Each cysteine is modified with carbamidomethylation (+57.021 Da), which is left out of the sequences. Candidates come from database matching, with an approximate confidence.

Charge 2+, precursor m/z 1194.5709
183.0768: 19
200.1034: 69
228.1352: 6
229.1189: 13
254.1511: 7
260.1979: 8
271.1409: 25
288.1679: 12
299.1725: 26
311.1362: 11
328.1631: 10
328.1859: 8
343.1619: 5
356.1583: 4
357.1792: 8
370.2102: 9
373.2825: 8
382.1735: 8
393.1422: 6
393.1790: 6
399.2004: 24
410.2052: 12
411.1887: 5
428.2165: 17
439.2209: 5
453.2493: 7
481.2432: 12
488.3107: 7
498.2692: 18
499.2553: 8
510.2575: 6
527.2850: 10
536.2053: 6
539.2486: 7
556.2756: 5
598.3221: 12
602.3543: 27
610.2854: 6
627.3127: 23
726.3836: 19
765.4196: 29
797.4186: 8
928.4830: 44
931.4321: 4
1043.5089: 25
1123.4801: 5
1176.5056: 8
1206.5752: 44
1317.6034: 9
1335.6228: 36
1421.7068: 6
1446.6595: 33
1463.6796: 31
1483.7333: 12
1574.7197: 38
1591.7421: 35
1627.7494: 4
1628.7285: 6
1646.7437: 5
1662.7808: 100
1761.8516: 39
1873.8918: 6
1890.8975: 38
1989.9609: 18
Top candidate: AQAQVEVAQQEYDYYNDLLK
Estimated confidence: secure, 99%
Mods: none
Elemental formula: C106H158N26O37
Calculated monoisotopic mass: 2387.1281 Da
Precursor mass error: -0.4 ppm
Intensity explained: 83%
Source protein: Reduced viability upon starvation protein 167 (RVS167, P39743)
Position in protein: 183-202
Organism: Saccharomyces cerevisiae
Neutral mass: 2387.127 Da
Peaks accounted for:
183.0768: 19 <b2-NH3>
200.1034: 69 <b2>
228.1352: 6 <internal QV>
229.1189: 13 <internal VE>
254.1511: 7 <?>
260.1979: 8 <y2>
271.1409: 25 <b3>
288.1679: 12 <?>
299.1725: 26 <internal AQV>
311.1362: 11 <?>
328.1631: 10 <internal QAQ>
328.1859: 8 <internal VEV>
343.1619: 5 <internal NDL>
356.1583: 4 <?>
357.1792: 8 <internal QVE>
370.2102: 9 <?>
373.2825: 8 <y3>
382.1735: 8 <b4-NH3>
393.1422: 6 <internal YND>
393.1790: 6 <?>
399.2004: 24 <b4>
410.2052: 12 <?>
411.1887: 5 <?>
428.2165: 17 <internal AQVE>
439.2209: 5 <?>
453.2493: 7 <?>
481.2432: 12 <b5-NH3>
488.3107: 7 <y4>
498.2692: 18 <b5>
499.2553: 8 <?>
510.2575: 6 <?>
527.2850: 10 <?>
536.2053: 6 <internal QEYD>
539.2486: 7 <?>
556.2756: 5 <?>
598.3221: 12 <?>
602.3543: 27 <y5>
610.2854: 6 <b6-NH3>
627.3127: 23 <b6>
726.3836: 19 <b7>
765.4196: 29 <y6>
797.4186: 8 <b8>
928.4830: 44 <y7>
931.4321: 4 <?>
1043.5089: 25 <y8>
1123.4801: 5 <?>
1176.5056: 8 <?>
1206.5752: 44 <y9>
1317.6034: 9 <y10-H2O>
1335.6228: 36 <y10>
1421.7068: 6 <?>
1446.6595: 33 <y11-NH3>
1463.6796: 31 <y11>
1483.7333: 12 <?>
1574.7197: 38 <y12-NH3>
1591.7421: 35 <y12>
1627.7494: 4 <?>
1628.7285: 6 <?>
1646.7437: 5 <?>
1662.7808: 100 <y13>
1761.8516: 39 <y14>
1873.8918: 6 <?>
1890.8975: 38 <y15>
1989.9609: 18 <y16>

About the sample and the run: Sample source (organism): Saccharomyces cerevisiae. Recorded for this sample: material: affinity pull-down eluate. Peptides were generated by digestion with trypsin. Data acquired on Orbitrap Fusion Lumos. Multiply charged fragments may be listed at their singly charged m/z, since the data were charge-deconvoluted.